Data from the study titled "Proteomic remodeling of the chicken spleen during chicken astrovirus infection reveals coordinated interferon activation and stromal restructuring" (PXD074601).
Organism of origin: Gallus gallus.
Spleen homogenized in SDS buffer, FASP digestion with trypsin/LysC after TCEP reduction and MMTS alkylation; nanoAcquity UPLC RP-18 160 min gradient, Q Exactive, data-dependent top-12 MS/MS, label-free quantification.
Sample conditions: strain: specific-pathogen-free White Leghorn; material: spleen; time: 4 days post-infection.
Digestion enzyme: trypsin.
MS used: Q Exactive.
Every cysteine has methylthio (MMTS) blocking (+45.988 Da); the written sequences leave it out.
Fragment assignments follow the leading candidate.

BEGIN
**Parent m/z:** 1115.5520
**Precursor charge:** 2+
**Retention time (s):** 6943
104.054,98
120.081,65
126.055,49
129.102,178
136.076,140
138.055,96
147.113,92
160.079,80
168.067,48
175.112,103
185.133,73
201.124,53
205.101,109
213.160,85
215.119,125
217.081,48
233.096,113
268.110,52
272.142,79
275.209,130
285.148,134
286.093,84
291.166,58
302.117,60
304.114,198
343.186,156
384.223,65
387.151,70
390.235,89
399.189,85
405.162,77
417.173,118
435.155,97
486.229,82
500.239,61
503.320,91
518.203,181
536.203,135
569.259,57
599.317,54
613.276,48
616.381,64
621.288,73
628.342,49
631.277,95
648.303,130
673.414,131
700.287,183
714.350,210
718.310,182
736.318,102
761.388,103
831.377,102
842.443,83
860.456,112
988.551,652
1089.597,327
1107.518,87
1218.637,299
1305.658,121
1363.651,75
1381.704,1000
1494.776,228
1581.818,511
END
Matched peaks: 147.113 (y1), 275.209 (y2), 390.235 (y3), 503.320 (y4), 988.551 (y9), 1089.597 (y10), 1218.637 (y11), 1381.704 (y12), 1494.776 (y13), 1581.818 (y14), 233.096 (b2), 435.155 (b4), 536.203 (b5), 736.318 (b7), 129.102 (y1-H2O), 302.117 (b3-H2O), 631.277 (b6-H2O), 718.310 (b7-H2O), 205.101 (a2), 201.124 (internal LS), 217.081 (internal DT), 304.114 (internal TSD), 405.162 (internal TSDT), 104.054 (imm M), 136.076 (imm Y)
Potential peptides:
1. MTSDTLSIYETPSMGLLDKK (99%)
Theoretical neutral mass: 2229.0909 Da | Backbone bonds with an ion: 13 of 19 | Protein: Eukaryotic translation initiation factor 3 subunit B (EIF3B, A0A8V0ZC55) | Taxon: Gallus gallus | Neutral mass: 2229.089 Da